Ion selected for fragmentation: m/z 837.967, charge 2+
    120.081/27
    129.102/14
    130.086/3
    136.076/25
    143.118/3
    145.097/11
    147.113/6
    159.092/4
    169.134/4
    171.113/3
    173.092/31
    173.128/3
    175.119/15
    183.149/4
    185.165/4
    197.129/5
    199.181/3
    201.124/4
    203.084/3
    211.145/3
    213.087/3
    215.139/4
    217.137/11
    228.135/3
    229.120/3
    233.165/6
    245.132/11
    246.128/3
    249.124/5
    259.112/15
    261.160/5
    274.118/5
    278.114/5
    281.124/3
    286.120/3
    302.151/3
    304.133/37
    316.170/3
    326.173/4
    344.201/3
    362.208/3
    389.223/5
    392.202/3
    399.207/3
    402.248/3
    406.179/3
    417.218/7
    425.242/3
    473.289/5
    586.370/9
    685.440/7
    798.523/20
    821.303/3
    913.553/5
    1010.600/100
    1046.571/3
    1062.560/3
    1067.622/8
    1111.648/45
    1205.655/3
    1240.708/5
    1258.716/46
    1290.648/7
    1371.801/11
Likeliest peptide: TAMLFTPDLVLAQVR [99%]
Modified residues: none; Theoretical neutral mass: 1673.9175 Da; Bonds covered: 12 of 14; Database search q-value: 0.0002; Protein match: Unconventional myosin-Ia (MYO1A, P47807); Position in protein: 599-613; Organism: Gallus gallus; Order not shown by the fragments: T1-A2, Q13-V14
Fragment assignments: 120.081 immonium F | 145.097 a2 | 173.092 b2 | 175.119 y1 | 201.124 int. DL-CO | 203.084 int. AM | 213.087 int. PD | 217.137 int. ML-CO | 228.135 int. QV | 229.120 int. DL | 233.165 int. LF-CO | 245.132 int. ML | 249.124 int. FT | 261.160 int. LF | 286.120 b3-H2O | 304.133 b3 | 316.170 int. AML | 326.173 int. PDL | 362.208 int. LFT | 389.223 a4 | 392.202 int. MLF | 399.207 b4-H2O | 402.248 y3 | 417.218 b4 | 425.242 int. PDLV | 473.289 y4 | 586.370 y5 | 685.440 y6 | 798.523 y7 | 913.553 y8 | 1010.600 y9 | 1111.648 y10 | 1240.708 y11-H2O | 1258.716 y11 | 1371.801 y12

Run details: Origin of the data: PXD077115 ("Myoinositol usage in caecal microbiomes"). The sample under study is from Gallus gallus. Conditions of this sample: material: enrichment culture cell pellet from caecal digesta; treatment: 13C-labelled myo-inositol, 1 mM; dose: 1 mM; time: 8 hour incubation; medium: anaerobic minimal medium, 39 °C. Peptides were generated by digestion with trypsin. Mass spectrometer: Q Exactive HF. Fragmentation method: HCD.